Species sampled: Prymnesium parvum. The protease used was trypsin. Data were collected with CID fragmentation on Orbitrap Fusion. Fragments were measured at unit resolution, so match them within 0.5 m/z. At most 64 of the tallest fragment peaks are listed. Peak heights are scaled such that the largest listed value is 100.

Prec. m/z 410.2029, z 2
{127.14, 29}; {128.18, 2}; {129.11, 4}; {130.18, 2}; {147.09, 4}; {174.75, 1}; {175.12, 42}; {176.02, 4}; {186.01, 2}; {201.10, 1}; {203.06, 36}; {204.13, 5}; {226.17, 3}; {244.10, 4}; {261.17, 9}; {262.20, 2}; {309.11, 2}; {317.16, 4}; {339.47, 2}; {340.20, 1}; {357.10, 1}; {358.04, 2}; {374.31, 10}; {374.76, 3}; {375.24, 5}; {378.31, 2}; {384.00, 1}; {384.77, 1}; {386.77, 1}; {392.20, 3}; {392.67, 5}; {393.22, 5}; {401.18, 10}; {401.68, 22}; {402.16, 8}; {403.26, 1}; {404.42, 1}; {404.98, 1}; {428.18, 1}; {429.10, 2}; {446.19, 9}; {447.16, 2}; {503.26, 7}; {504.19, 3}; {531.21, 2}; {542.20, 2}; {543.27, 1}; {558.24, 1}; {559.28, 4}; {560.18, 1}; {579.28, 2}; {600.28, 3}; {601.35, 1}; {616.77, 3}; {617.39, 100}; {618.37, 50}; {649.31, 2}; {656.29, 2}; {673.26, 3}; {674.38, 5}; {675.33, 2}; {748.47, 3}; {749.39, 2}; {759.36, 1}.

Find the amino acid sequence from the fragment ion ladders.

The precursor ion (m/z 410.2029, charge 2+) has a neutral mass of 818.391 Da.

y-ion series, C-terminus onward, starting at 19.018 (water plus a proton):
y1 147.09: +128.07 = K/Q
y2 204.13: +57.04 = G
y3 261.17: +57.04 = G
y4 374.31: +113.14 = L/I
y5 503.26: +128.95 = E
y6 617.39: +114.13 = N
y7 748.47: +131.08 = M
Subtract the last y ion from the whole peptide (MH+): 70.93 = A

The b-ion series, read from the N-terminus, with a start of 1.007 (one proton):
b2 203.06: +202.05 = tentatively A + M, or D + S, or T + T, order unknown
b3 317.16: +114.10 = N
b4 446.19: +129.03 = E
b5 559.28: +113.09 = L/I
b? 673.26: +113.98 = possibly N, or G + G
Step from the final b ion to the whole peptide (MH+ - H2O): 128.13 = K/Q

The peptide that matches is AMNELGGK, with a calculated mass of 818.396 Da. Note that the steps do not separate L from I or K from Q.

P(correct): 99%
Ions assigned: 129.11 is y1-H2O, 147.09 is y1, 175.12 is a2, 203.06 is b2, 204.13 is y2, 244.10 is y3-NH3, 261.17 is y3, 317.16 is b3, 374.31 is y4, 374.76 is y7++, 401.18 is precursor-H2O++, 446.19 is b4, 447.16 is b4 13C, 503.26 is y5, 504.19 is y5 13C, 559.28 is b5, 560.18 is b5 13C, 600.28 is y6-NH3, 617.39 is y6, 618.37 is y6 13C, 656.29 is b7-NH3, 673.26 is b7, 748.47 is y7